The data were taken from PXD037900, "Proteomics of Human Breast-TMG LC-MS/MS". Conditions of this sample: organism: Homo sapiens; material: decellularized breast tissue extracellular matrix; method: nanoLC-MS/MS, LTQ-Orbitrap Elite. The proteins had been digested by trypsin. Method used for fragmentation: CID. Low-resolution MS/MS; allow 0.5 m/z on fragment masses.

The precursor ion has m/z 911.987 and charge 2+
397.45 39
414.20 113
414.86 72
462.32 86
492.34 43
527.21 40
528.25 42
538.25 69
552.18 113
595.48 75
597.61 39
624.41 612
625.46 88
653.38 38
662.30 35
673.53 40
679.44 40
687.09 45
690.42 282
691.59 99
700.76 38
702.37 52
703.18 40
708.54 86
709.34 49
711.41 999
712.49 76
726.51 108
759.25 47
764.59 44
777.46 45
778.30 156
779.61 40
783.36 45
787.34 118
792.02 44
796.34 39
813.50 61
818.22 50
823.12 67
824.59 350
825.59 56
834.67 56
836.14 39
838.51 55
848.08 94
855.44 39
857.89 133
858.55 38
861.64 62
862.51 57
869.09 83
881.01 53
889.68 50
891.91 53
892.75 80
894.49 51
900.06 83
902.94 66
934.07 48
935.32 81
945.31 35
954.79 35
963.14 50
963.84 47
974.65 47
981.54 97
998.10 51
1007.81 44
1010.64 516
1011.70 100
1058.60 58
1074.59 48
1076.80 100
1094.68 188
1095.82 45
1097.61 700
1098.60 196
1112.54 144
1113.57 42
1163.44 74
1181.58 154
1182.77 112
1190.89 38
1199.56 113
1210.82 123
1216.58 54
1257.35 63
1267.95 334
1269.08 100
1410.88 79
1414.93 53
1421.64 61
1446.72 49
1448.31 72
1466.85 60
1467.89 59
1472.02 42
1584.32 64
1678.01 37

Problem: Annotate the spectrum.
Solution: 414.20 [y4] | 624.41 [y6 +PI] | 711.41 [y7 +S] | 824.59 [y8 +L] | 1010.64 [y9 +W] | 1097.61 [y10 +S] | 1210.82 [y11 +L] | 1267.95 [y12 +G] | 1414.93 [y13 +F] | 726.51 [b7] | 813.50 [b8 +S] | 1112.54 [b10 +WL] | 1199.56 [b11 +S] | 1466.85 [b14 +PIG] | 538.25 [b5-H2O] | 981.54 [b9-H2O] | 1094.68 [b10-H2O] | 1181.58 [b11-H2O] | 528.25 [a5] | 902.94 [parent-H2O(2+)] | 625.46 [y6 13C] | 712.49 [y7 13C] | 825.59 [y8 13C] | 1011.70 [y9 13C] | 1095.82 [b10-H2O 13C] | 1098.60 [y10 13C] | 1113.57 [b10 13C] | 1182.77 [b11-H2O 13C] | 1269.08 [y12 13C] | 1467.89 [b14 13C]

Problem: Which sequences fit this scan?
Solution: YSTGFGLSWLSPIGPLK - 99%

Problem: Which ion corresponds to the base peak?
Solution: That peak, m/z 711.41, is y7: the last 7 residues (SPIGPLK), charge 1+.